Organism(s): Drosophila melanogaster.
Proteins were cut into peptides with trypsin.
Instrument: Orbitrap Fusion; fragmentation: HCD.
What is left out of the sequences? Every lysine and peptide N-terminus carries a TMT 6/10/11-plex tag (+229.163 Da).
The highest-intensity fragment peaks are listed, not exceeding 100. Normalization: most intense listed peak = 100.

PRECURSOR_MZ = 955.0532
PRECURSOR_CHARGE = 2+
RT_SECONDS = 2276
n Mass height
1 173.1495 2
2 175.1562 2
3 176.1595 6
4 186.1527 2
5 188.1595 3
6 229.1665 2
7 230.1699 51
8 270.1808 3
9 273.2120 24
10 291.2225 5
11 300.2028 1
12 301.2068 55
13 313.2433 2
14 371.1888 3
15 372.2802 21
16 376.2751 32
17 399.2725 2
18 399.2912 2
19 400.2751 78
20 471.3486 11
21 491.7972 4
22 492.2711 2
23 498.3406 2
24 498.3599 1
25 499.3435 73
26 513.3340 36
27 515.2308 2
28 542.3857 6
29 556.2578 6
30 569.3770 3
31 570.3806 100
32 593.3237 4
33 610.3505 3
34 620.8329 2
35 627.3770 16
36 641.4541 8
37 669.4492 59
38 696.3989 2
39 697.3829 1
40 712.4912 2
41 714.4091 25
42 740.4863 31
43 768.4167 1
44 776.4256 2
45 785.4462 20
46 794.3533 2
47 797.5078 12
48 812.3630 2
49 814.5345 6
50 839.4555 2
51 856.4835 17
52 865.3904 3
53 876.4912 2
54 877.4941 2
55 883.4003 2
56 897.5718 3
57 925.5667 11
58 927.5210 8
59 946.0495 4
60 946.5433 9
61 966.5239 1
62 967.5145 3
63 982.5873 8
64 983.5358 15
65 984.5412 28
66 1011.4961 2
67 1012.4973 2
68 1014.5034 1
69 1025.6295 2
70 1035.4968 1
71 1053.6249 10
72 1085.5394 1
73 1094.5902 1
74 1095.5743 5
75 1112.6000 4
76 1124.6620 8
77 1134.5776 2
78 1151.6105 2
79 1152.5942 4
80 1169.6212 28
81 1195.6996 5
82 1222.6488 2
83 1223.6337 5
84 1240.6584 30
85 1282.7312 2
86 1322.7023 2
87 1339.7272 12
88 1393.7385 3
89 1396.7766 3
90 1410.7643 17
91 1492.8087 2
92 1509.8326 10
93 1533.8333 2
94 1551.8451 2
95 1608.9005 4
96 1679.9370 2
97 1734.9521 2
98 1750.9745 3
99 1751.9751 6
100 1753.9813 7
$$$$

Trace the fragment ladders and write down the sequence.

The precursor's neutral mass is 1908.092 Da, given m/z 955.0532 and charge 2+.

Series: y; read from: C-terminus; start: water plus a proton (19.018):
y1 376.2751: +357.2573 = K(+229.16)
y2 513.3340: +137.0589 = H
y3 627.3770: +114.0430 = N
y4 714.4091: +87.0321 = S
y5 785.4462: +71.0371 = A
y6 856.4835: +71.0373 = A
y7 927.5210: +71.0375 = A
y8 984.5412: +57.0202 = G
y9 1112.6000: +128.0588 = Q
y10 1169.6212: +57.0212 = G
y11 1240.6584: +71.0372 = A
y12 1339.7272: +99.0688 = V
y13 1410.7643: +71.0371 = A
y14 1509.8326: +99.0683 = V
y15 1608.9005: +99.0679 = V
From the final y ion to the full peptide (MH+): 300.20 = A with the terminal +229.16

For the b series, read from the N-terminus and start from a proton (1.007):
b1 301.2068: +300.1995 = A with the terminal +229.16
b2 400.2751: +99.0683 = V
b3 499.3435: +99.0684 = V
b4 570.3806: +71.0371 = A
b5 669.4492: +99.0686 = V
b6 740.4863: +71.0371 = A
b7 797.5078: +57.0215 = G
b8 925.5667: +128.0589 = Q
b9 982.5873: +57.0206 = G
b10 1053.6249: +71.0376 = A
b11 1124.6620: +71.0371 = A
b12 1195.6996: +71.0376 = A
b13 1282.7312: +87.0316 = S
b14 1396.7766: +114.0454 = N
b15 1533.8333: +137.0567 = H
Delta (MH+ - H2O - last b): 357.26 = K(+229.16)

Sequence matched: AVVAVAGQGAAASNHK (theoretical mass 1908.095 Da).

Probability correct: 0.99
Annotation: b4 (570.3806) | b2 (400.2751) | b3 (499.3435) | b5 (669.4492) | b1 (301.2068) | whole tag (230.1699) | y2 (513.3340) | y1 (376.2751) | b6 (740.4863) | y11 (1240.6584) | y10 (1169.6212) | y8 (984.5412) | y4 (714.4091) | a1 (273.2120) | a2 (372.2802) | y5 (785.4462) | y6 (856.4835) | y13 (1410.7643) | y3 (627.3770) | y12 (1339.7272) | b7 (797.5078) | a3 (471.3486) | b8 (925.5667) | y14 (1509.8326) | b10 (1053.6249) | precursor-NH3 2+ (946.5433) | b9 (982.5873) | a5 (641.4541) | y7 (927.5210) | b11 (1124.6620) | a4 (542.3857) | y11-NH3 (1223.6337) | y9-NH3 (1095.5743) | b12 (1195.6996) | y10-NH3 (1152.5942) | y9 (1112.6000) | y15 (1608.9005) | precursor-H2O 2+ (946.0495) | y3-NH3 (610.3505) | a8 (897.5718) | b14 (1396.7766) | y8-NH3 (967.5145) | y13-NH3 (1393.7385) | VVA internal (270.1808) | y4-H2O (696.3989) | b13 (1282.7312) | y11-H2O (1222.6488) | y12-NH3 (1322.7023) | y11 2+ (620.8329) | y10-H2O (1151.6105) | a10 (1025.6295) | a6 (712.4912) | y14-NH3 (1492.8087) | b15 (1533.8333) | y6-NH3 (839.4555) | y9-H2O (1094.5902) | y8-H2O (966.5239) | y4-NH3 (697.3829) | y5-NH3 (768.4167)